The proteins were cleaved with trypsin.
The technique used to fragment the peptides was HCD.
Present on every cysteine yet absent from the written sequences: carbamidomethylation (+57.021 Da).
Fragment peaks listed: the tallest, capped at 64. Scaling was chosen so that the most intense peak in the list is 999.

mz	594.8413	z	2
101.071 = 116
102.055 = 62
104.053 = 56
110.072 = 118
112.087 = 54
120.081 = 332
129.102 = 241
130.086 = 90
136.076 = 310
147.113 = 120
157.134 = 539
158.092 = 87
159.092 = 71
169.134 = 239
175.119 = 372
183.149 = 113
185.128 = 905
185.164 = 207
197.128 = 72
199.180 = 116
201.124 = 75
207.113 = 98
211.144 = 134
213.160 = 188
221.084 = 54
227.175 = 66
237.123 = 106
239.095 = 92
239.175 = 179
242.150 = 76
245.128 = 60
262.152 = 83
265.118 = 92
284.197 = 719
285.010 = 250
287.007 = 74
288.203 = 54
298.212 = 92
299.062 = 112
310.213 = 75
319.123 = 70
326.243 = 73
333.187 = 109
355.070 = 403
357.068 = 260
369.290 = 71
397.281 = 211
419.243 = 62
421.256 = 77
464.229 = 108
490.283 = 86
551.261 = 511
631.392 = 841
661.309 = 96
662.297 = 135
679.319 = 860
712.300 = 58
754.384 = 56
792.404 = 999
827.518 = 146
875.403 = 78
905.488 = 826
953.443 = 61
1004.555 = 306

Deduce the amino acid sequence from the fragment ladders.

Precursor record: m/z 594.8413 | charge 2+ | neutral mass 1187.668 Da.

y series, C-terminal residue first, counted from water plus a proton (19.018):
y1 175.119: +156.101 = R
y2 262.152: +87.033 = S
y3 333.187: +71.035 = A
y4 464.229: +131.042 = M
y5 551.261: +87.032 = S
y6 679.319: +128.058 = Q
y7 792.404: +113.085 = L/I
y8 905.488: +113.084 = L/I
y9 1004.555: +99.067 = V
Remaining mass between the last y ion and MH+: 184.12 = a mass that would fit A + L/I

Reading the b ions from the N-terminus, with a proton (1.007) as the start:
b2 185.128: +184.121 = a mass that would fit A + L/I
b3 284.197: +99.069 = V
b4 397.281: +113.084 = L/I

So far the sequence reads <184.121>VLLQSMASR, with masses in place of the unread parts. Read L as L or I.

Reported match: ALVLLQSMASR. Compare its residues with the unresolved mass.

AL accounts for the 184.121 gap (calc. 184.121).
The whole peptide comes to 1187.670 Da, against 1187.668 measured.

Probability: 99%
Identified fragments:
  101.07 imm Q
  104.05 imm M
  112.09 imm R-NH3
  157.13 a2
  158.09 y1-NH3
  175.12 y1
  185.13 b2
  185.16 LV-CO internal
  199.18 LL-CO internal
  213.16 LV internal
  227.18 LL internal
  242.15 LQ internal
  245.13 y2-NH3
  262.15 y2
  284.20 b3
  326.24 LVL internal
  333.19 y3
  397.28 b4
  464.23 y4
  551.26 y5
  661.31 y6-H2O
  662.30 y6-NH3
  679.32 y6
  792.40 y7
  905.49 y8
  1004.56 y9